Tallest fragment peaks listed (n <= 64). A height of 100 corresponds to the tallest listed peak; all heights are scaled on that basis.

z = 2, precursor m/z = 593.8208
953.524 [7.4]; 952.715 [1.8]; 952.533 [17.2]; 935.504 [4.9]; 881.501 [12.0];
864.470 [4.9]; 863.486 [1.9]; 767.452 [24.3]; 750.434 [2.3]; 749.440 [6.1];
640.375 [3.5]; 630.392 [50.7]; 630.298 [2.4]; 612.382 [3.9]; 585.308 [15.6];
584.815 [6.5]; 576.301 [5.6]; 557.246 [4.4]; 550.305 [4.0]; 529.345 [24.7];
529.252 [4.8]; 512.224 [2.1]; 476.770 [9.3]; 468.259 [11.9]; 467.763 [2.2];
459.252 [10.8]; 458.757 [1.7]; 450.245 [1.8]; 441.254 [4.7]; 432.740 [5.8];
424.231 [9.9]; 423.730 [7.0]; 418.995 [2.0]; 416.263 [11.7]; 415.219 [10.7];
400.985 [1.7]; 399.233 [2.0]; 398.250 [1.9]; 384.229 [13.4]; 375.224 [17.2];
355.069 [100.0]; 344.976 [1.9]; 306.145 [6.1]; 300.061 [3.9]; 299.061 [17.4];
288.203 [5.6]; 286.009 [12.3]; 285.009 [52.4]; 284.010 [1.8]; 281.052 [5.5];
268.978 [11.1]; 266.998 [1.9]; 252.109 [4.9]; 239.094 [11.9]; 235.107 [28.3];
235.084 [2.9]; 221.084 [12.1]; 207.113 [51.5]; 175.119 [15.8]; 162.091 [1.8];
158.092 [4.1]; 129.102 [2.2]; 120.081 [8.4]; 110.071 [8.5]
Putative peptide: SFANHTIQIR
How sure: 0.99
Modified residues: none
Error: +1.3 ppm
Share of listed intensity explained: 56%
From protein: Protein N-lysine methyltransferase METTL21A (METTL21A, Q8WXB1)
Location: 25-34
Observed mass: 1185.627 Da
Stretches of unproven order: none
Explained peaks:
- 207.11: a2
- 630.39: y5
- 235.11: b2
- 529.35: y4
- 767.45: y6
- 375.22: y6-18^2
- 952.53: y8
- 175.12: y1
- 585.31: prec-17^2
- 384.23: y6^2
- 881.50: y7
- 468.26: y8-17^2
- 416.26: y3
- 476.77: y8^2
- 110.07: immonium H
- 120.08: immonium F
- 584.82: prec-18^2
- 306.15: b3
- 749.44: y6-18
- 432.74: y7-17^2
- 288.20: y2
- 935.50: y8-17
- 252.11: int. NH
- 864.47: y7-17
- 529.25: a5
- 441.25: y7^2
- 557.25: b5
- 158.09: y1-17
- 550.31: y9^2
- 612.38: y5-18
- 467.76: y8-18^2
- 399.23: y3-17
- 398.25: y3-18
- 863.49: y7-18

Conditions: The sample was prepared from Homo sapiens. Acquired with HCD fragmentation.